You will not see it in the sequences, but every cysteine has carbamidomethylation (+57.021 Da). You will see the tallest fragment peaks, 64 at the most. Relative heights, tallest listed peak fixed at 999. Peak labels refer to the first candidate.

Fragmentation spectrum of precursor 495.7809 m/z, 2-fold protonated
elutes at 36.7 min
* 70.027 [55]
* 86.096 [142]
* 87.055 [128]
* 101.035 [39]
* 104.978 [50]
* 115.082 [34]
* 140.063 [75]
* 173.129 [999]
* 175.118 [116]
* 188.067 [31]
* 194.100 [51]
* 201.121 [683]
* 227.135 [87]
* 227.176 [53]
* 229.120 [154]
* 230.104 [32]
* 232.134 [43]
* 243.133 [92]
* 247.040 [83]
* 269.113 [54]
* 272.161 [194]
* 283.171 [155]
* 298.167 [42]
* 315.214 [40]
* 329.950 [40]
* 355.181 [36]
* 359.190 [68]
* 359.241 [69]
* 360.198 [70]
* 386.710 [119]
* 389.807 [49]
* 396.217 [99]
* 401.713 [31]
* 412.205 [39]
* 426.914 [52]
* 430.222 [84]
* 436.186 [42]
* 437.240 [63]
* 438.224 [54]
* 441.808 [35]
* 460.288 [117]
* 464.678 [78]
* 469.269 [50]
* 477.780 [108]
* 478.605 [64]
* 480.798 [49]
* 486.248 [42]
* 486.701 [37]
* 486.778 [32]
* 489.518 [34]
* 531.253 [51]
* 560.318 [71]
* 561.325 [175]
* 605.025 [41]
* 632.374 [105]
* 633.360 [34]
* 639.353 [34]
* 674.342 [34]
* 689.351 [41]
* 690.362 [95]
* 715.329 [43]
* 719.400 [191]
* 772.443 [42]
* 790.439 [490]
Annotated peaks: {"175.12": "y1 +R", "359.24": "y3 +LA", "460.29": "y4 +T", "561.33": "y5 +T", "632.37": "y6 +A", "719.40": "y7 +S", "790.44": "y8 +A", "201.12": "b2 +SL", "272.16": "b3 +A", "359.19": "b4 +S", "430.22": "b5 +A", "772.44": "y8-H2O", "173.13": "a2", "486.78": "prec-H2O 2+", "86.10": "L/I immonium"}
Rank 1: SLASATTLAR
Conf.: 99%
Calculated monoisotopic mass: 989.5506 Da
Mass error: -3.3 ppm
Intensity explained: 54%
Cleavages seen: 7 of 9
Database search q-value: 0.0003
Source protein: Magnesium chelatase (HFX_1268, I3R421)
Residues: 165-174
Organism: Haloferax mediterranei
Precursor neutral mass: 989.547 Da
Residues whose order the peaks leave open: S1-L2, L8-A9

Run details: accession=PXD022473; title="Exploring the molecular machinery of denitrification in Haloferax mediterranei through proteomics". The sample was obtained from Haloferax mediterranei ATCC 33500. Experimental condition: strain: R-4 (ATCC 33500); material: membrane fraction (detergent micelles); genotype: wild type; treatment: anaerobic with 50 mM nitrate (denitrifying); time: 6 days anaerobic incubation; medium: 20% salt water with 0.5% yeast extract; extract: Triton X-100 solubilised membrane proteins; method: reversed-phase peptide LC, positive ESI QTOF, Auto MS/MS. Digestion was done with trypsin. The technique used to fragment the peptides was CID.